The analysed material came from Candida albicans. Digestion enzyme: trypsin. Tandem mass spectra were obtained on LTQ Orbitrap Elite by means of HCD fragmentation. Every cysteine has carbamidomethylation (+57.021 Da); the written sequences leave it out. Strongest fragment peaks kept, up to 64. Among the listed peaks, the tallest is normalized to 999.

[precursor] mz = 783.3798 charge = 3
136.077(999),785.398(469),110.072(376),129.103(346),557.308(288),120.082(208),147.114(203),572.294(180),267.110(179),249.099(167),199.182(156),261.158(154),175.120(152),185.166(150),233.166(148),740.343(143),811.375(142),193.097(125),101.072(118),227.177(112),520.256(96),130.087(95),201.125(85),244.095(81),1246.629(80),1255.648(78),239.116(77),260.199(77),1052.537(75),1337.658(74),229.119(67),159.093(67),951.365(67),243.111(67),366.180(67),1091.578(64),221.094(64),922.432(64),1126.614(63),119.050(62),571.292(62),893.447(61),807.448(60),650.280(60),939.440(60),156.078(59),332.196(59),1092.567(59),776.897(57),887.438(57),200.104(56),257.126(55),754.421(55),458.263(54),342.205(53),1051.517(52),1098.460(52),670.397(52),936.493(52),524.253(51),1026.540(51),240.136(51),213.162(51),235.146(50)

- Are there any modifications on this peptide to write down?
  None.

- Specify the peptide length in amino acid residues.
  Number of residues: 22.

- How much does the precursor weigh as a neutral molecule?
  2347.118 Da, obtained as 3 × (m/z − 1.00728).

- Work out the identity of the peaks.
  y1 +K: 147.114
y2 +N: 261.158
y3 +A: 332.196
y5 +GM: 520.256
y7 +GY: 740.343
y8 +A: 811.375
y9 +Q: 939.440
b2 +IL: 227.177
b6: 754.421
b10: 1026.540
b12 +YG: 1246.629
y1-H2O: 129.103
y1-NH3: 130.087
a2: 199.182
QAG internal: 257.126
Q immonium: 101.072
H immonium: 110.072
Y immonium: 136.077

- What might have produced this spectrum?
  ILIHNYGASGYGYQAGYGMANK
Assignment confidence: high, 99%
Probable co-eluting peptide: LLDAVDEHIPTPSR, charge 2, m/z 781.92; its peaks: y1 175.120, b3 342.205, y5 557.308, y7 807.448, y8 936.493, y9 1051.517